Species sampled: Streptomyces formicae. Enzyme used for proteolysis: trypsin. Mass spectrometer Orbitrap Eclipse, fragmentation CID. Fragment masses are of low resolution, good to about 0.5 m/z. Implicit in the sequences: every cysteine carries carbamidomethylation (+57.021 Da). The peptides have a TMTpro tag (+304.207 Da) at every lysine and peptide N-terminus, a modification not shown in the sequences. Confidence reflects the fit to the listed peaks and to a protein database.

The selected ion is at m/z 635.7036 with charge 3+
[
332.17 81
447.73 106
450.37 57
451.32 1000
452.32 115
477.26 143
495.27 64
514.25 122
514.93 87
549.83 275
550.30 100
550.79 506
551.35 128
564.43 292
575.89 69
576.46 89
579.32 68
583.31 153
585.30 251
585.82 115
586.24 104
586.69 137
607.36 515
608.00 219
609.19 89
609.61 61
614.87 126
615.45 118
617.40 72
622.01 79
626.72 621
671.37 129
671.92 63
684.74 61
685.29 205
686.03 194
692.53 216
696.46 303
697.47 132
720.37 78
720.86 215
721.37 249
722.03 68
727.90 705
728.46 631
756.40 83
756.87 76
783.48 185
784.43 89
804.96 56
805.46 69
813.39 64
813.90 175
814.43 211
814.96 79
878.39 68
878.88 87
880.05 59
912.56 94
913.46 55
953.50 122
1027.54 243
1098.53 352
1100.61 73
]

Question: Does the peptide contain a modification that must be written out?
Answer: None.

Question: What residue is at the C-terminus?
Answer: K, that is, lysine.

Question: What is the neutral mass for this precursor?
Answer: Taking the proton mass 1.00728 off the m/z and then multiplying by 3 gives 1904.089 Da.

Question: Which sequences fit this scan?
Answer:
  EAYDVAFLQLK - almost certain, 99%

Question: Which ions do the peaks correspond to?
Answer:
451.32	y1
452.32	y1 M+1
550.79	b7²⁺
564.43	y2
607.36	b8²⁺
671.37	b9²⁺
692.53	y3
727.90	b10²⁺
783.48	b4
784.43	b4 M+1
805.46	y4
953.50	b6
1100.61	b7